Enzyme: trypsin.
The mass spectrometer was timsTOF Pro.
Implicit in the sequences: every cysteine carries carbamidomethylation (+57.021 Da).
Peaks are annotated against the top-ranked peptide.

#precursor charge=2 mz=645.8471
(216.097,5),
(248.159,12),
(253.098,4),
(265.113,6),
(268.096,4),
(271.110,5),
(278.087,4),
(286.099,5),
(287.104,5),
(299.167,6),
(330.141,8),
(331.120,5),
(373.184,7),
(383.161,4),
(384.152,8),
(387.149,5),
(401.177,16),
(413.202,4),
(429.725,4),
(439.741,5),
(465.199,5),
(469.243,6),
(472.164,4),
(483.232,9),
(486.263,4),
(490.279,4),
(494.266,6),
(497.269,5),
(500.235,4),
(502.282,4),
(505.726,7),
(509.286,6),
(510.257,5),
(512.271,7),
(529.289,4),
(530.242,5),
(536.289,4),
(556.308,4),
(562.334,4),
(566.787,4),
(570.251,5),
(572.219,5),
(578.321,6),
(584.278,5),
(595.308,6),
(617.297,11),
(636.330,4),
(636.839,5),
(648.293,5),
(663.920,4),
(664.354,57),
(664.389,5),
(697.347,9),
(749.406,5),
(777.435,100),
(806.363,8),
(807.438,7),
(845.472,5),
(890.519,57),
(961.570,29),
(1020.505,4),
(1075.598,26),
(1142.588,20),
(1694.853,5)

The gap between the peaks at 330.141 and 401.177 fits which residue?
They sit 71.036 apart, and that matches alanine (A) (residue mass 71.037).

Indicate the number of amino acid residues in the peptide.
Number of residues: 12.

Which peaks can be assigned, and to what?
mz,ion
216.10,b2
248.16,y2
330.14,b3
373.18,a4
383.16,b4-H2O
384.15,b4-NH3
401.18,b4
490.28,y4
529.29,y10-H2O++
636.84,parent-H2O++
664.35,y6
697.35,b7-NH3
777.44,y7
890.52,y8
961.57,y9
1075.60,y10

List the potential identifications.
1. NTNAILSSELTK, almost certain, 99%

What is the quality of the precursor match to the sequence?
The mass error is -2.4 ppm, as the calculated m/z is 645.8486.

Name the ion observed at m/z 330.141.
Peak m/z 330.141 -> b3: the first 3 residues (NTN), charge 1+.

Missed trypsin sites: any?
Missed cleavages: none.